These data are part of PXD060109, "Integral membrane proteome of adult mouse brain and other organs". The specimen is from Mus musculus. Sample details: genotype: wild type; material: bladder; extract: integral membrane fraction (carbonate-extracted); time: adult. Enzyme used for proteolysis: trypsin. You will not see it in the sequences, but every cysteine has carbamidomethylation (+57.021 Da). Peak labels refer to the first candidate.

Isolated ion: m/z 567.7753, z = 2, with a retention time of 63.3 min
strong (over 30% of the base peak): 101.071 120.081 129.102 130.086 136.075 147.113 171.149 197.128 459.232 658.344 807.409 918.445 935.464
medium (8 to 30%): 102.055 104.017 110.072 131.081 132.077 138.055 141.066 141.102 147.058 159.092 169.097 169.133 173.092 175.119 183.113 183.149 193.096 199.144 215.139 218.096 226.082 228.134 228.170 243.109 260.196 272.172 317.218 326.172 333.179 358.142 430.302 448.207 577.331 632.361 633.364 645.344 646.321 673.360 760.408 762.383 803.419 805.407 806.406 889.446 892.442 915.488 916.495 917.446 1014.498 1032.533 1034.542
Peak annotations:
ion	m/z
y1	147.113
y3	333.179
y4	448.207
y6	658.344
y7	805.407
y8	892.442
b2	243.109
y1-H2O	129.102
y1-NH3	130.086
b2-NH3	226.082
internal PLD	326.172
Imm-Q	101.071
Imm-F	120.081
Top candidate: NQSFPLDADK (high)
Mods: none
Theoretical neutral mass: 1133.5353 Da
Precursor error: +0.7 ppm
Share of listed intensity explained: 30%
Cleavages seen: 6 of 9
Precursor neutral mass: 1133.536 Da
Residues the ladder does not order: N1-Q2, P5-L6, A8-D9